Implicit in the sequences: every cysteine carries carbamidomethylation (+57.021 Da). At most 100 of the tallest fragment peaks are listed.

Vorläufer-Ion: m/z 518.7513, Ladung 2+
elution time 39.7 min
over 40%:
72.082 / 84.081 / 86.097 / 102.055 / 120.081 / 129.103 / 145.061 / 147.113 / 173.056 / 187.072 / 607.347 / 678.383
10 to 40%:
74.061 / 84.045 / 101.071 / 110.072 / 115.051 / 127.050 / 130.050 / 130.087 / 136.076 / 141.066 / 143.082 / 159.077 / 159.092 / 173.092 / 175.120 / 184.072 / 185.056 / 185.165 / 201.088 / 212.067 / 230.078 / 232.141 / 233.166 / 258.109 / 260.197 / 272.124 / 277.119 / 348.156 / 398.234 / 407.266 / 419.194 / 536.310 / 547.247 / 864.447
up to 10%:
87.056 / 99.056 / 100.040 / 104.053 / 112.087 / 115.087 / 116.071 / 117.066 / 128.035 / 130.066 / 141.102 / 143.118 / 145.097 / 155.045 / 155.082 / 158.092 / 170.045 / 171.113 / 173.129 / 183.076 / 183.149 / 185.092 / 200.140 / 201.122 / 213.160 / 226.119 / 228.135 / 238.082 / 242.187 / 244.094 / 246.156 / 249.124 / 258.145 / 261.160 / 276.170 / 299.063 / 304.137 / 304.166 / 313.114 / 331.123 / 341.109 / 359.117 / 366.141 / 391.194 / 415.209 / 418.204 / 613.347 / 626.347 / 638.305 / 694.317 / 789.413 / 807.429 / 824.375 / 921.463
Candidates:
1. N[Deamidated]GGEAAEFLK - secure, 99%
Chemical formula: C45H69N11O17; Bond coverage: 9 of 9; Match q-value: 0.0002; Precursor neutral mass: 1035.488 Da
Peak annotations: 86.097 (imm L/I), 120.081 (imm F), 129.103 (y1-H2O), 173.056 (b2), 678.383 (y6), 147.113 (y1), 84.081 (imm K-NH3), 145.061 (a2), 102.055 (imm E), 607.347 (y5), 230.078 (b3), 130.087 (y1-NH3), 407.266 (y3), 260.197 (y2), 84.045 (imm E-H2O), 212.067 (b3-H2O), 272.124 (internal EAA), 348.156 (internal AEF), 536.310 (y4), 258.109 (internal GEA), 419.194 (internal AAEF), 864.447 (y8), 341.109 (b4-H2O), 244.094 (internal GGE), 331.123 (a4), 359.117 (b4), 155.045 (b2-H2O), 807.429 (y7), 242.187 (y2-H2O), 921.463 (y9), 789.413 (y7-H2O)

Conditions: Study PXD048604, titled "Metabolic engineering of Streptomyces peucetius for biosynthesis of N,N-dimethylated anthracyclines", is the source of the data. The sample was obtained from Streptomyces peucetius subsp. caesius. The peptides result from digestion with trypsin. MS/MS on Q Exactive HF, fragmentation by HCD.